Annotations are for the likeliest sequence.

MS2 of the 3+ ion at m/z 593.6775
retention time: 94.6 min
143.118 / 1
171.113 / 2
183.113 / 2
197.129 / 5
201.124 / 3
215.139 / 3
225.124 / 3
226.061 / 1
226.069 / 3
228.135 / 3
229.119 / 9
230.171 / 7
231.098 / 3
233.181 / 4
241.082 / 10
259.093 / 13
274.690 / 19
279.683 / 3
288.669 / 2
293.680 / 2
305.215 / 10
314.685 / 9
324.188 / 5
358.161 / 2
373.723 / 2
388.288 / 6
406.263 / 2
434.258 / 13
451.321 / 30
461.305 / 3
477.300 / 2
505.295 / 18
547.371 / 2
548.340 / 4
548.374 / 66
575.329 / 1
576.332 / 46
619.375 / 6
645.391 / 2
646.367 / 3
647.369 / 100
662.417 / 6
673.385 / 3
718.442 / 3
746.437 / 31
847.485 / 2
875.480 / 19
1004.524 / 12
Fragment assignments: 451.321 y1, 548.374 y2, 274.690 y2++, 662.417 y3, 673.385 y10++, 434.258 b1, 505.295 b2, 576.332 b3, 647.369 b4, 746.437 b5, 875.480 b6, 1004.524 b7, 645.391 y3-NH3, 406.263 a1, 477.300 a2, 548.340 a3, 619.375 a4, 718.442 a5, 847.485 a6, 143.118 internal AV-CO, 171.113 internal AV, 201.124 internal VE-CO, 228.135 internal LN, 229.119 internal VE, 231.098 internal EE-CO, 241.082 internal EE-H2O, 259.093 internal EE, 358.161 internal VEE, 305.215 tag ion
Proposed peptide: (+304.21)-EAAAVEELNPK(+304.21)
Confidence: very strong, 99%
PTMs: a TMTpro tag on the N-terminus and a TMTpro tag on K11; Molecular formula: C66[13C]14H133N15[15N]4O25; Monoisotopic mass: 1778.0071 Da; Mass error: +2.0 ppm; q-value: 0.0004; Source protein: Nucleosome assembly protein 1-like 4 (Nap1l4, Q5U2Z3); Location: 147-157; Protein's organism: Rattus norvegicus; Order not fixed by the main ion series: none

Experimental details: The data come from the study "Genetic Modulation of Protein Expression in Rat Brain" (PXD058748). Sample organism: Rattus norvegicus. Conditions of this sample: material: whole brain. Digestion of the proteins employed trypsin. Data were collected with HCD fragmentation on Orbitrap Fusion.